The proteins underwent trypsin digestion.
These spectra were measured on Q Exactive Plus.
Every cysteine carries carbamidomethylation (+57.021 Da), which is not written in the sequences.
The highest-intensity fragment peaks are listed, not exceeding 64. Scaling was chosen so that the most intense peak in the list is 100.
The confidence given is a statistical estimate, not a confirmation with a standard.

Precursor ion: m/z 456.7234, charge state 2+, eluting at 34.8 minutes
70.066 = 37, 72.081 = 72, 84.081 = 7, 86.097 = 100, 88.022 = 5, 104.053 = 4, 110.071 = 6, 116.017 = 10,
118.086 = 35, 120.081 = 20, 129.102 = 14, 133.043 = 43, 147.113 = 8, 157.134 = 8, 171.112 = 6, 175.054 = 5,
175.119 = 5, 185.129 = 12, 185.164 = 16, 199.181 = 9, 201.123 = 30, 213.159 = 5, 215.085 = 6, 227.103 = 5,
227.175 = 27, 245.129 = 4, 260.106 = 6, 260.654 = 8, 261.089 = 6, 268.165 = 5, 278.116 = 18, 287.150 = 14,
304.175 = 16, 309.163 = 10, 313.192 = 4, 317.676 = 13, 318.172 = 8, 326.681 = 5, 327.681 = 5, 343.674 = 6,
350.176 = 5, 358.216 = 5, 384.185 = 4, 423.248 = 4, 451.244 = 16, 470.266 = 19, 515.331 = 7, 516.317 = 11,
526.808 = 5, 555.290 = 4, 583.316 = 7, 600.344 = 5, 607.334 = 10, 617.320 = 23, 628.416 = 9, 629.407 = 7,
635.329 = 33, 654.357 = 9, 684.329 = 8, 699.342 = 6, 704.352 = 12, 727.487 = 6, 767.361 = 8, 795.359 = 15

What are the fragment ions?
70.066,immonium P
72.081,immonium V
118.086,y1
120.081,immonium F
133.043,immonium C(cam)
260.106,y2-H2O
278.116,y2
287.150,b2-NH3
304.175,b2
309.163,b5-H2O²⁺
318.172,b5²⁺
423.248,a3
451.244,b3
607.334,a5
617.320,b5-H2O
635.329,b5
767.361,a6
795.359,b6

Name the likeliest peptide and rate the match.
FRFPSCV (good, 90%)